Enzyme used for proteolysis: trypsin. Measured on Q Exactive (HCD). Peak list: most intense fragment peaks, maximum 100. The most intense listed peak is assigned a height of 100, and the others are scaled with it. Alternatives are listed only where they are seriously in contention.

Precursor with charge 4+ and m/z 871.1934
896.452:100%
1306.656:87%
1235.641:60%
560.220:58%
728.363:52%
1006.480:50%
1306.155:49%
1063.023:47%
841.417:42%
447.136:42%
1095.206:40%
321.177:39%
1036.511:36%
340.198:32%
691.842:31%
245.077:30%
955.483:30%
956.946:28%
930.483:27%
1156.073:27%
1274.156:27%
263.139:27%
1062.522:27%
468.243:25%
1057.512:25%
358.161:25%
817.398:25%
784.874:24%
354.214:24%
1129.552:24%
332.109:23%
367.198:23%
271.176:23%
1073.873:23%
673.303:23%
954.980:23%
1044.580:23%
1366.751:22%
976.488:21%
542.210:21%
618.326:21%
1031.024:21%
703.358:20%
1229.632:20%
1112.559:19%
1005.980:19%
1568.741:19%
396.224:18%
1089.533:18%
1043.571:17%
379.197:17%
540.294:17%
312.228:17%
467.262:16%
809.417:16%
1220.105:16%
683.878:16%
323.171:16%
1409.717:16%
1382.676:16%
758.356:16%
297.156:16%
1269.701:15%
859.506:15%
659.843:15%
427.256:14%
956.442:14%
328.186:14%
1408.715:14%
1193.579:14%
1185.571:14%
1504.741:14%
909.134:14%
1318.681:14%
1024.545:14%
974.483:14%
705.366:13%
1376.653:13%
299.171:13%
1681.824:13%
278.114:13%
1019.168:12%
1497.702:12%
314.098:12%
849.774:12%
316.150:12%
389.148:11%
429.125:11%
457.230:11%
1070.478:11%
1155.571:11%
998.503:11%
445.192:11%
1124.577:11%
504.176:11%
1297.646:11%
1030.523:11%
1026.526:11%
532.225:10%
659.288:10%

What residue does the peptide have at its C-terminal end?
K, lysine.

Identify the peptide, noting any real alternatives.
  VVLDESDIPKQWYNILADM[+15.9949]PNKPAPYFSSK	almost certain

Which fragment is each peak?
- y3, 321.177
- y4, 468.243
- y6, 728.363
- y8, 896.452
- y9, 1024.545
- y11, 1235.641
- y11^2, 618.326
- y12, 1382.676
- y12^2, 691.842
- y13, 1497.702
- y14, 1568.741
- y14^2, 784.874
- y15, 1681.824
- y15^2, 841.417
- y17^2, 954.980
- y18^2, 1036.511
- y19^2, 1129.552
- y20^2, 1193.579
- y22^2, 1306.155
- y26^3, 1019.168
- y27^3, 1057.512
- y28^3, 1095.206
- b3, 312.228
- b4, 427.256
- b7, 758.356
- y12-CH4SO, 1318.681
- y12-CH4SO^2, 659.843
- y14-CH4SO, 1504.741
- y15-CH4SO^2, 809.417
- y22-CH4SO^2, 1274.156
- y22-NH3^2, 1297.646
- internal DES-H2O, 314.098
- internal SDI, 316.150
- internal VLD, 328.186
- internal DES, 332.109
- internal PNK, 340.198
- internal PKQ, 354.214
- internal LDE, 358.161
- internal LDES, 445.192
- internal DESD, 447.136
- internal VLDE, 457.230
- internal PKQW, 540.294
- internal PKQWY, 703.358
- internal PKQWYN, 817.398
- y17^2 13C, 955.483
- y22^2 13C, 1306.656
Likely co-fragmented peptide: GLGASVIVC[+57.0215]EVDPIKAAEAVM[+15.9949]DGYK [z=3] - b4 299.171, y3 367.198, y10 1070.478, y13 1408.715